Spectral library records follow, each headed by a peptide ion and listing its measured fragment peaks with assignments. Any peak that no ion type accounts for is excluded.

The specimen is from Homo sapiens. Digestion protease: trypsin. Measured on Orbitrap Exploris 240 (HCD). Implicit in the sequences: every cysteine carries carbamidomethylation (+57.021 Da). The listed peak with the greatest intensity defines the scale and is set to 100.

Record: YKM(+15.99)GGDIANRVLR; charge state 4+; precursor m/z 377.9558
104.053	43	imm M
136.076	93	imm Y
158.094	12	y1-NH3
175.118	53	y1
288.201	10	y2
292.165	7	b2
329.211	19	y5^2
364.729	100	y6^2
387.271	8	y3
421.270	56	y7^2
449.249	12	y12^3
478.786	30	y8^2
535.805	18	y10^2
577.323	28	y11-CH4SO^2
602.299	8	b11-H2O^2
609.322	8	y11^2
711.429	15	y6-NH3
Probability correct: 99%

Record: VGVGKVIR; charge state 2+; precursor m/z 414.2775
112.087	11	imm R-NH3
129.102	75	a2
157.097	26	b2
175.119	26	y1
186.124	19	internal GK
258.187	5	y4^2
286.697	17	y5^2
336.231	30	y6^2
364.742	57	y7^2
387.271	24	y3
441.285	5	b5
515.364	13	y4
555.361	6	y5-NH3
572.388	100	y5
671.455	19	y6
728.475	49	y7
Probability correct: 99%

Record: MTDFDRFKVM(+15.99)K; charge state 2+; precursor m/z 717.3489
104.053	29	imm M
120.081	5	imm F
129.102	50	y1-H2O
130.087	9	y1-NH3
147.113	22	y1
205.100	21	a2
215.085	5	b2-H2O
230.150	34	y2-CH4SO
233.095	16	b2
276.139	5	y2-H2O
294.147	30	y2
329.218	15	y3-CH4SO
348.122	10	b3
393.216	10	y3
561.772	10	b9-H2O^2
570.778	19	b9^2
644.292	7	b10^2
651.827	8	y10^2
685.350	100	p-CH4SO^2
708.344	14	p-H2O^2
760.483	7	y6-CH4SO
766.324	5	b6
824.493	6	y6
1041.486	35	b8
1112.551	12	a9
1122.532	11	b9-H2O
1140.553	25	b9
1201.602	6	y9
Probability correct: 99%